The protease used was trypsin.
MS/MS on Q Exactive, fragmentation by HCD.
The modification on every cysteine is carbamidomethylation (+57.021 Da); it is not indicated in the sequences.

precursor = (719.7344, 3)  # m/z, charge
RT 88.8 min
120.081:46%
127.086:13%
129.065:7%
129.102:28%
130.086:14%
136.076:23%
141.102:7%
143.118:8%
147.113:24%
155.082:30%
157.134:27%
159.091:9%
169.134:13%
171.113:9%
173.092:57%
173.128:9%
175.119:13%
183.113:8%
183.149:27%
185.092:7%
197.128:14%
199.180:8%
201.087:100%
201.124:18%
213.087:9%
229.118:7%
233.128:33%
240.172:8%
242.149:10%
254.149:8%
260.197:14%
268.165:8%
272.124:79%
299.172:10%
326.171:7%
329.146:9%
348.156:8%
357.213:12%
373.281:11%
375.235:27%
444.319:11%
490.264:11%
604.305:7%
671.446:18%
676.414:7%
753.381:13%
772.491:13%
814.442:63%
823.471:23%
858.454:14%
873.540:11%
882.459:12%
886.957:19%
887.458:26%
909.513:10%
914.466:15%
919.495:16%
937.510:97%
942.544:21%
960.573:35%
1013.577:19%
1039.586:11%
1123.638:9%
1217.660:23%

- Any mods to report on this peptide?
  Negative.

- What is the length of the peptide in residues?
  Its length is 20 residues.

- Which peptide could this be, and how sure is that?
  EVIRPVENPYSTTGGIAILK
Certainty: 99%

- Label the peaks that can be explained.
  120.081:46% [?]
127.086:13% [?]
129.065:7% [?]
129.102:28% [y(1)-H2O]
130.086:14% [y(1)-NH3]
136.076:23% [immonium Y]
141.102:7% [?]
143.118:8% [?]
147.113:24% [y(1)]
155.082:30% [?]
157.134:27% [?]
159.091:9% [?]
169.134:13% [?]
171.113:9% [?]
173.092:57% [?]
173.128:9% [?]
175.119:13% [?]
183.113:8% [?]
183.149:27% [?]
185.092:7% [?]
197.128:14% [?]
199.180:8% [?]
201.087:100% [?]
201.124:18% [a(2)]
213.087:9% [?]
229.118:7% [b(2)]
233.128:33% [?]
240.172:8% [?]
242.149:10% [internal GIA]
254.149:8% [?]
260.197:14% [y(2)]
268.165:8% [?]
272.124:79% [?]
299.172:10% [internal GGIA]
326.171:7% [internal PVE]
329.146:9% [?]
348.156:8% [internal PYS]
357.213:12% [?]
373.281:11% [y(3)]
375.235:27% [?]
444.319:11% [y(4)]
490.264:11% [?]
604.305:7% [?]
671.446:18% [y(7)]
676.414:7% [b(6)-H2O]
753.381:13% [?]
772.491:13% [y(8)]
814.442:63% [?]
823.471:23% [b(7)]
858.454:14% [?]
873.540:11% [y(9)]
882.459:12% [?]
886.957:19% [?]
887.458:26% [?]
909.513:10% [a(8)]
914.466:15% [?]
919.495:16% [b(8)-H2O]
937.510:97% [b(8)]
942.544:21% [?]
960.573:35% [y(10)]
1013.577:19% [?]
1039.586:11% [?]
1123.638:9% [y(11)]
1217.660:23% [?]
Probable second peptide in the scan: AEAIGPICQGFAKPINDLSR (3+), giving y(1) 175.12, b(2) 201.09, b(3) 272.12, y(3) 375.24, y(4) 490.26, y(5) 604.31, y(7) 814.44, y(9) 1013.58, y(11) 1217.66